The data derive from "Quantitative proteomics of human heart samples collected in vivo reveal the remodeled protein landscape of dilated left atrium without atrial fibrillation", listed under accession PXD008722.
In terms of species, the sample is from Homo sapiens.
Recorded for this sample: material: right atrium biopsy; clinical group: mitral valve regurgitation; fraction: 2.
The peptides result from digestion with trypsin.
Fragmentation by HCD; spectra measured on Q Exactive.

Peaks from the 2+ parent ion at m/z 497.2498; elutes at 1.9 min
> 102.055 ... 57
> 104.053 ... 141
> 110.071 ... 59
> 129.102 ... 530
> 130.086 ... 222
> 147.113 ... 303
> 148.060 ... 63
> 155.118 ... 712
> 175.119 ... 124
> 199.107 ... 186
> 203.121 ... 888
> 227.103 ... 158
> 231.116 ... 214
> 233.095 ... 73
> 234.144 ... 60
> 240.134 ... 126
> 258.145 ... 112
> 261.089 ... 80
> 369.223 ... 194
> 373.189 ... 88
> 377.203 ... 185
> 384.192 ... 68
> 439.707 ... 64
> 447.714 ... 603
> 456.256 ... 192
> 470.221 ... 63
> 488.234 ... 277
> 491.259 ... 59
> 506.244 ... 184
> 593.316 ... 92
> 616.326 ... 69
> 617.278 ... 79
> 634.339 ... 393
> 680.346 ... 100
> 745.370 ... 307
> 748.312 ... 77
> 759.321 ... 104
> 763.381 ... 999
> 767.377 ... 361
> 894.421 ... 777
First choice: VMEKETEK
Reliability: secure
Formula: C41H72N10O16S; Precursor mass error: +0.2 ppm; Matched intensity: 69%; Cleavages seen: 6 of 7; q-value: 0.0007
Annotated peaks:
imm. E: 102.055
imm. M: 104.053
y1-H2O: 129.102
y1-NH3: 130.086
y1: 147.113
a2: 203.121
b2: 231.116
ME-CO internal: 233.095
y2-H2O: 258.145
ME internal: 261.089
y6-H2O 2+: 373.189
y3: 377.203
y7 2+: 447.714
y4-H2O: 488.234
y4: 506.244
y5-H2O: 616.326
y5: 634.339
y6-H2O: 745.370
y6: 763.381
y7: 894.421